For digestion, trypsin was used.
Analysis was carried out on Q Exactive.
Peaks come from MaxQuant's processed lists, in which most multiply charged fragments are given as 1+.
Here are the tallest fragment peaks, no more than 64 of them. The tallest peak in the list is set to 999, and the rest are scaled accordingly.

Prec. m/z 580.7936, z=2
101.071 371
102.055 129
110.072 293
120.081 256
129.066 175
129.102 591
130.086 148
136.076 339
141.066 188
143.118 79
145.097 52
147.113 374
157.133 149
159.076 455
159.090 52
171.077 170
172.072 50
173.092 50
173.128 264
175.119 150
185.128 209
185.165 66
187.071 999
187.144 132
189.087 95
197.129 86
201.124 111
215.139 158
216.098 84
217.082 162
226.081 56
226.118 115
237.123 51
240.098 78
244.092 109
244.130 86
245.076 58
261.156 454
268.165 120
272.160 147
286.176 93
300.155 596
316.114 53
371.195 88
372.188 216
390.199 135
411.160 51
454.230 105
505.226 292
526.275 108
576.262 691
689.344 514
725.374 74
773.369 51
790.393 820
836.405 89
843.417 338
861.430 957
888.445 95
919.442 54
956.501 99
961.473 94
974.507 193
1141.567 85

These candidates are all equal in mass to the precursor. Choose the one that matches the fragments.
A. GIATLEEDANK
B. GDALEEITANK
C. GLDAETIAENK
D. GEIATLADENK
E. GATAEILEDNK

D; GEIATLADENK. Matches among the b and y ions: 4 for A, 3 for B, 3 for C, 12 for D and 4 for E.

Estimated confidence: confident, 99%
Identified fragments: 187.07 b2, 861.43 y8, 790.39 y7, 576.26 y5, 300.16 b3, 129.10 y1-H2O, 689.34 y6, 159.08 a2, 261.16 y2, 147.11 y1, 843.42 y8-H2O, 505.23 y4, 372.19 y3-H2O, 185.13 internal IA, 974.51 y9, 217.08 internal DE-CO, 215.14 internal TL, 157.13 internal IA-CO, 130.09 y1-NH3, 272.16 a3, 390.20 y3, 187.14 internal TL-CO, 102.06 imm. E, 268.17 internal IAT-H2O, 244.09 internal EN, 454.23 b5-H2O, 956.50 y9-H2O, 286.18 internal IAT, 371.20 b4, 244.13 y2-NH3, 197.13 internal TL-H2O, 216.10 internal EN-CO, 245.08 internal DE, 226.08 internal EN-H2O, 316.11 internal ADE, 145.10 internal AT-CO, 773.37 y7-NH3, 173.09 internal AT